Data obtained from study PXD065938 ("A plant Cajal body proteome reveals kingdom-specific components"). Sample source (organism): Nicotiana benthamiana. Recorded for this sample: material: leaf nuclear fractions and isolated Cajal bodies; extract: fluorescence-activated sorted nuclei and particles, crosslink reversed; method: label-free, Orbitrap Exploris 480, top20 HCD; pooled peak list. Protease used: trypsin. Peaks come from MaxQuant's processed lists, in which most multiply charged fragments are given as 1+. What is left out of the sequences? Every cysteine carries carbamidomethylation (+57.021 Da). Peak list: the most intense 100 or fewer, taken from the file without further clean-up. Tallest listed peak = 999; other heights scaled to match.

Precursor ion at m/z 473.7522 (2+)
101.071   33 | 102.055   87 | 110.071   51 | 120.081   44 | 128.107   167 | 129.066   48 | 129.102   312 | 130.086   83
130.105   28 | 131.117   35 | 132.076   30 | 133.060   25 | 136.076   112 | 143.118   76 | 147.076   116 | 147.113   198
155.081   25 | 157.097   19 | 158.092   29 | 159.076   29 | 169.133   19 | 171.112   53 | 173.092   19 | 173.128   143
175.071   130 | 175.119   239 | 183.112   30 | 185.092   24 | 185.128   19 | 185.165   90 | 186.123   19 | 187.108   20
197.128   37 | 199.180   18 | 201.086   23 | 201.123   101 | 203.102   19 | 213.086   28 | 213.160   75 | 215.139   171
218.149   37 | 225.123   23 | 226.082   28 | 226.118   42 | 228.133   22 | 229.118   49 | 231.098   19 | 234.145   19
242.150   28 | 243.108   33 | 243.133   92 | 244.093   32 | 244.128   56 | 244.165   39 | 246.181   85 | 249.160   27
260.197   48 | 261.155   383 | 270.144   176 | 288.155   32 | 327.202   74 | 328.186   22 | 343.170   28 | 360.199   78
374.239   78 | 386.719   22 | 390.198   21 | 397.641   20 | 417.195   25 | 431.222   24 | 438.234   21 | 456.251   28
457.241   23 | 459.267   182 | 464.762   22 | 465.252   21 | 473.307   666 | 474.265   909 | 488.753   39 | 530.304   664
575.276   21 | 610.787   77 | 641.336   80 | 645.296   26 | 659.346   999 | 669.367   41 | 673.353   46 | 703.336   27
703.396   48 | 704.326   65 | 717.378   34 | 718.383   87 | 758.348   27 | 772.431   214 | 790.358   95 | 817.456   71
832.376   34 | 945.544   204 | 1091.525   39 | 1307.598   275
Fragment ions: {"175.12": "y1 +R", "360.20": "y3 +NA", "459.27": "y4 +V", "530.30": "y5 +A", "659.35": "y6 +E", "772.43": "y7 +I", "386.72": "y7++", "175.07": "b2 +SS", "288.16": "b3 +I", "417.20": "b4 +E", "158.09": "y1-NH3", "343.17": "y3-NH3", "641.34": "y6-H2O", "270.14": "b3-H2O", "147.08": "a2", "102.06": "imm. E"}
Putative peptide: SSIEAVNAR
How sure: high, 99%
PTMs: none | Chemical formula: C38H67N13O15 | Calculated mass: 945.4880 Da | Share of listed intensity explained: 32% | Cleavages seen: 6 of 8 | Observed mass: 945.490 Da | Stretches of unproven order: N7-A8